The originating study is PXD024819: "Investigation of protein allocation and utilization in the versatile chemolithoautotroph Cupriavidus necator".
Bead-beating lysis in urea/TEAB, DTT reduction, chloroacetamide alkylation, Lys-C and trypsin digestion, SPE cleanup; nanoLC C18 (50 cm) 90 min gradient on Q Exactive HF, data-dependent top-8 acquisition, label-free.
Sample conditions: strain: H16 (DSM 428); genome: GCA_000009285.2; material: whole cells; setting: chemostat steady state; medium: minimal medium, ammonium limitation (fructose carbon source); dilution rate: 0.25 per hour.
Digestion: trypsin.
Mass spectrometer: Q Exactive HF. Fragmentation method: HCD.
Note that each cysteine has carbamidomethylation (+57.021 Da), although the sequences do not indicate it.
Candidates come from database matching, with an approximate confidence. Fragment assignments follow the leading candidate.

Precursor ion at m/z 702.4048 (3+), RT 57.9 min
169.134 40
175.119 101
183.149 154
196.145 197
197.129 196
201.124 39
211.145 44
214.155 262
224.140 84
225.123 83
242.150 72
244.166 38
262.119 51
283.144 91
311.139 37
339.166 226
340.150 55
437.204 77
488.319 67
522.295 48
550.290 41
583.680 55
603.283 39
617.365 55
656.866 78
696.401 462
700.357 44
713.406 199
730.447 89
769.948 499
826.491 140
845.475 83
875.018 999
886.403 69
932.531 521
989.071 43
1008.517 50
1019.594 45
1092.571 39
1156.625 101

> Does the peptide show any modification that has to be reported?
No, none.

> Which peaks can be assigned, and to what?
- int. PV-CO, 169.134
- y1+, 175.119
- int. PI-CO, 183.149
- int. PV, 197.129
- int. TV, 201.124
- int. PI, 211.145
- a2+, 214.155
- b2-H2O+, 224.140
- b2-NH3+, 225.123
- b2+, 242.150
- b3-H2O+, 339.166
- b3-NH3+, 340.150
- b4-NH3+, 437.204
- y4+, 488.319
- b5-NH3+, 550.290
- y15+++, 583.680
- y5+, 617.365
- y11++, 656.866
- precursor-H2O+++, 696.401
- y12++, 713.406
- y6+, 730.447
- y13++, 769.948
- y14++, 826.491
- y7+, 845.475
- y15++, 875.018
- y16++, 932.531
- y17++, 989.071
- y10+, 1156.625

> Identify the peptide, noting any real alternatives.
QIDPILLRPVDDLELTVR (prob. 99%)